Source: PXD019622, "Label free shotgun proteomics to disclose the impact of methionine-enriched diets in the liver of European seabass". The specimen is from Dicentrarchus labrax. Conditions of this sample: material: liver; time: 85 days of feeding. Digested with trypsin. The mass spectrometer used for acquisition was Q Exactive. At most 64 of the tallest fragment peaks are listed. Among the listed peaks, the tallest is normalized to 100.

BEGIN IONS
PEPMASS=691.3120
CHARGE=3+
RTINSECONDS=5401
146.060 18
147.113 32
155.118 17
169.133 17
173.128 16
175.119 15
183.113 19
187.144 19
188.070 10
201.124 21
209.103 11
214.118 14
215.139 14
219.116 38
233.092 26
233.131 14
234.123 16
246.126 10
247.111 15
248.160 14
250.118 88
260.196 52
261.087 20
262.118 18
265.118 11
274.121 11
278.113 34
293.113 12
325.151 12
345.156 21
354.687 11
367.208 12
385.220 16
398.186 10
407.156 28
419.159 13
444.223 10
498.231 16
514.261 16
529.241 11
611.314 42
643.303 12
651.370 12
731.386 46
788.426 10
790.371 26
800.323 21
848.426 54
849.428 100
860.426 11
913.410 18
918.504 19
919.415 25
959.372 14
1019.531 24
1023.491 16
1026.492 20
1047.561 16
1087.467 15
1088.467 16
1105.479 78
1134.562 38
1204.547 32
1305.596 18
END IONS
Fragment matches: 147.113 y1+; 248.160 y2+; 250.118 a2+; 261.087 b2-NH3+; 278.113 b2+; 367.208 y3-H2O+; 385.220 y3+; 407.156 b3+; 514.261 y4+; 643.303 y5+; 790.371 y6+; 919.415 y7+; 1087.467 y9-H2O+; 1088.467 y9-H2O+ iso1; 1105.479 y9+; 1204.547 y10+; 1305.596 y11+
ID: NYEVNFTVGEEFEEHTK [confident]
PTMs: none | Explained intensity: 33% | Backbone bonds with an ion: 12 of 16 | Species: Dicentrarchus labrax | Precursor neutral mass: 2070.914 Da | Order taken from the database: N1-Y2, V4-F6, G9-E10